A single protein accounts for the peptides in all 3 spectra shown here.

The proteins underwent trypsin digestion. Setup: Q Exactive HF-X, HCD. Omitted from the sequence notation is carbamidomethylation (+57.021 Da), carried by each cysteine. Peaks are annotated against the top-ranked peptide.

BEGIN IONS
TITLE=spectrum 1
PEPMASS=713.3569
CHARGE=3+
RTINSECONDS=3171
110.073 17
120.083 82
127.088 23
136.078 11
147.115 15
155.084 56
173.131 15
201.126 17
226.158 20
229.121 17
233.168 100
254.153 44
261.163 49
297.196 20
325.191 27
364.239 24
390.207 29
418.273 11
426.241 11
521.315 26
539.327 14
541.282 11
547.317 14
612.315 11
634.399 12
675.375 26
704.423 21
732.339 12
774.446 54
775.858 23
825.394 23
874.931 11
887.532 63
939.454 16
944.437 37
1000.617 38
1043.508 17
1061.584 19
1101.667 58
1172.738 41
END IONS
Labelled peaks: 147.115 y1 +K, 541.282 y5, 612.315 y6 +A, 944.437 y9 +SNM, 1043.508 y10 +V, 732.339 y13++ +YQE, 775.858 y14++ +S, 825.394 y15++ +V, 874.931 y16++ +V, 939.454 y17++ +E, 261.163 b2 +FL, 390.207 b3 +E, 675.375 b6 +VVS, 201.126 y2-NH3, 233.168 a2, 229.121 internal-EV, 110.073 imm(H), 120.083 imm(F), 136.078 imm(Y)
Leading candidate: FLEVVSYQEVSNMAHEGAK (prob. 0.99)
Likely also present: GPVATLLVQEGTLK, charge 2, m/z 713.43; its peaks: 155.084 b2, 254.153 b3, 325.191 b4, 418.273 y4, 426.241 b5, 539.327 b6, 547.317 y5, 774.446 y7, 887.532 y8, 1000.617 y9, 1101.667 y10

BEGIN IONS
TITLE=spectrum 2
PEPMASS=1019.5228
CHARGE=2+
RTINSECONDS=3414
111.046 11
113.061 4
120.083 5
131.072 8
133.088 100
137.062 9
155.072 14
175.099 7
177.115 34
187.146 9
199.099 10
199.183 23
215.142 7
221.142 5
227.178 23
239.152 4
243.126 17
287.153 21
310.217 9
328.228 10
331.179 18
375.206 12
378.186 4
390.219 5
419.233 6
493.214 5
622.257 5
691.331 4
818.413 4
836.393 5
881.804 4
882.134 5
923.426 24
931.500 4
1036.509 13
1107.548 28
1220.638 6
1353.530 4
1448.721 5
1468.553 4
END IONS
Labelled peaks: 378.186 y3 +CAK, 493.214 y4 +D, 622.257 y5 +E, 836.393 y7 +TL, 923.426 y8 +S, 1036.509 y9 +I, 1107.548 y10 +A, 1220.638 y11 +I, 1448.721 y13 +NN, 227.178 b2 +II, 818.413 b7, 931.500 b8 +I, 199.183 a2, 120.083 imm(F)
Leading candidate: IIFSENNIAISTLEDCAK (prob. 0.99)

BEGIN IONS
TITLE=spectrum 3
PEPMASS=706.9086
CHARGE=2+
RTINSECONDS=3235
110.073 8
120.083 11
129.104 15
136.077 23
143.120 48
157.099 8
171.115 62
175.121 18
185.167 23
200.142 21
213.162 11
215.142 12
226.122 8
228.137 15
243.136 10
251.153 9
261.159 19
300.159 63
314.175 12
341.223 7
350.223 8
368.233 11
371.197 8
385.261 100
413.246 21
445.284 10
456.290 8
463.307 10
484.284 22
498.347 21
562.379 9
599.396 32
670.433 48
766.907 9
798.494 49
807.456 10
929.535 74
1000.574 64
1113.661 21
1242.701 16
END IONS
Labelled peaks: 175.121 y1 +R, 385.261 y3 +PL, 498.347 y4 +I, 599.396 y5 +T, 670.433 y6 +A, 798.494 y7 +Q, 929.535 y8 +M, 1000.574 y9 +A, 1113.661 y10 +L, 1242.701 y11 +E, 171.115 b2 +AV, 300.159 b3 +E, 413.246 b4 +L, 484.284 b5 +A, 368.233 y3-NH3, 143.120 a2, 456.290 a5, 215.142 internal-TI, 243.136 internal-EL, 314.175 internal-ELA
Leading candidate: AVELAMQATIPLR (prob. 0.99)

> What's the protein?
Aspartokinase (dapG, A0AAW9K5G3, Carnobacterium maltaromaticum).

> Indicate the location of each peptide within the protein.
FLEVVSYQEVSNMAHEGAK (196-214), AVELAMQATIPLR (220-232), IIFSENNIAISTLEDCAK (319-336).

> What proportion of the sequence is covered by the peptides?
The protein has 396 residues and they cover 50 of them (13%).